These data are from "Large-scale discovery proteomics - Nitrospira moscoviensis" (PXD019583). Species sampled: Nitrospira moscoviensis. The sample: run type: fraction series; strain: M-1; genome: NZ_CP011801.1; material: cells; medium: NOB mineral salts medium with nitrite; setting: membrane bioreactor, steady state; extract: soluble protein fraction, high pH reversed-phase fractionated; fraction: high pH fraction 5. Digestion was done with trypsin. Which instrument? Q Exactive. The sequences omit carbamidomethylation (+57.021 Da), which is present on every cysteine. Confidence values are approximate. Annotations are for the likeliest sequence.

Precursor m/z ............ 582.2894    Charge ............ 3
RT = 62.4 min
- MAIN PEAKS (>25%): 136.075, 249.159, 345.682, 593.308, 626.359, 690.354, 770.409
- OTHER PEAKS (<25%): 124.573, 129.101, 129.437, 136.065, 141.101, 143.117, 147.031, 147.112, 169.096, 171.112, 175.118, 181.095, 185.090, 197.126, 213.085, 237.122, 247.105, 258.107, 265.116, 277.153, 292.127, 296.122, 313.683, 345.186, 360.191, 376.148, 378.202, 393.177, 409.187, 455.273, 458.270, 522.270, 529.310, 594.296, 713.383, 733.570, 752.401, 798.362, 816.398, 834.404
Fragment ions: y1 175.118, y3 409.187, y4 522.270, y5 593.308, y6 690.354, y6²⁺ 345.682, y8 834.404, b2 277.153, b3 378.202, b6 798.362, y3-CH4SO 345.186, y4-CH4SO 458.270, y5-CH4SO 529.310, y6-CH4SO 626.359, y6-CH4SO²⁺ 313.683, y8-CH4SO 770.409, y8-H2O 816.398, y11-NH3²⁺ 594.296, b3-H2O 360.191, a2 249.159, internal-PA-CO 141.101, internal-IG-CO 143.117, internal-PA 169.096, internal-IG 171.112, internal-SP 185.090, internal-TY-CO 237.122, internal-TY-H2O 247.105, internal-QE 258.107, internal-TY 265.116, internal-YQ 292.127, internal-TYQ 393.177, immonium Y 136.075
Likeliest peptide: YLTYQEIGSPAIM[Oxidation]SR (99%)
Mods: oxidation on M13 | Molecular formula: C77H121N19O25S | Error: -2.2 ppm | Matched intensity: 83% | Backbone bonds with an ion: 9 of 14 | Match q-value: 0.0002 | Source protein: Molybdenum cofactor biosynthesis protein B (moaB, A0A0K2GB33) | Location: 114-128 | Neutral mass: 1743.846 Da | Residues whose order the peaks leave open: Y1-L2, Y4-E6, G8-S9, M13-S14